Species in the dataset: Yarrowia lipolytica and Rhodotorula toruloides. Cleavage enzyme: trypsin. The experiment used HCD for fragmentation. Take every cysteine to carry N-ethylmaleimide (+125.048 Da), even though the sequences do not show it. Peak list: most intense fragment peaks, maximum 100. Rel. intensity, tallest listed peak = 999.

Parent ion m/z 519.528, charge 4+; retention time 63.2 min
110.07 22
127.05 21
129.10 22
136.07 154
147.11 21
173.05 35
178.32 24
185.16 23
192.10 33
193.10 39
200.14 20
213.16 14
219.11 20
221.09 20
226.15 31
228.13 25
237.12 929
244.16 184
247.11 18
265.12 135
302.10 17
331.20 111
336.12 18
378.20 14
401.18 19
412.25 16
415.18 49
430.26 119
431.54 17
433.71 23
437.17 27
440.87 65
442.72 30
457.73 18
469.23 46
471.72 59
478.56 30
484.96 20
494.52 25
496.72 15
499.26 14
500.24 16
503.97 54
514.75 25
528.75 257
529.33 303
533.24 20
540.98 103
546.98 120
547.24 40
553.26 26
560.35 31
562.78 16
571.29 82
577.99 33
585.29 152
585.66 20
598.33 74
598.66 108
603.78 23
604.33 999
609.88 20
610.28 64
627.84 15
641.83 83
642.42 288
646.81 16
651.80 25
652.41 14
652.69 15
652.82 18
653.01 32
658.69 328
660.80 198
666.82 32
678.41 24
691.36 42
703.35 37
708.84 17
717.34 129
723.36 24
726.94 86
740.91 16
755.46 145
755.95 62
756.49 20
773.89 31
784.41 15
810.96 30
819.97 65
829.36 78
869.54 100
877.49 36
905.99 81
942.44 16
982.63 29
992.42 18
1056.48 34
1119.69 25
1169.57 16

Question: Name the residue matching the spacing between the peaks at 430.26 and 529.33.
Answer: Between the peaks lies a gap of 99.07, matching valine (V), for which the residue mass is 99.07.

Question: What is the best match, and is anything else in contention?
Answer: TYGDEGPHVHLNILVVSPK
ID confidence: 0.99
Other candidates: none in contention

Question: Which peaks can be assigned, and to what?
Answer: {"y1+": 147.11, "y2+": 244.16, "y3+": 331.20, "y4+": 430.26, "y5+": 529.33, "y6+": 642.42, "y8+": 869.54, "y9+": 982.63, "y10+": 1119.69, "y10++": 560.35, "y11++": 609.88, "y12++": 678.41, "y13++": 726.94, "y13+++": 484.96, "y14+++": 503.97, "y15++": 819.97, "y15+++": 546.98, "y16++": 877.49, "y17++": 905.99, "y17+++": 604.33, "y18+++": 658.69, "b2+": 265.12, "b4+": 437.17, "b10++": 547.24, "b11++": 603.78, "b12++": 660.80, "b12+++": 440.87, "b13++": 717.34, "b13+++": 478.56, "b14++": 773.89, "y1-H2O+": 129.10, "y2-H2O+": 226.15, "y4-H2O+": 412.25, "y15-H2O++": 810.96, "b2-H2O+": 247.11, "b12-H2O++": 651.80, "a2+": 237.12, "internal-GD": 173.05, "internal-LV-CO": 185.16, "internal-YG-CO": 193.10, "internal-LN-CO": 200.14, "internal-LV": 213.16, "internal-YG": 221.09, "internal-LN": 228.13, "internal-GDE": 302.10, "imm. H": 110.07, "imm. Y": 136.07}

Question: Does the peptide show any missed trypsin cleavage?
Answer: None present.

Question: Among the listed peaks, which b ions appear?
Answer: b2, b4, b10, b11, b12, b13 and b14.

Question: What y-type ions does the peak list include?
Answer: y1, y2, y3, y4, y5, y6, y8, y9, y10, y11, y12, y13, y14, y15, y16, y17 and y18.

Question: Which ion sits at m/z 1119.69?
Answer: For m/z 1119.69, the assignment is y10+: the last 10 residues (HLNILVVSPK), charge 1+.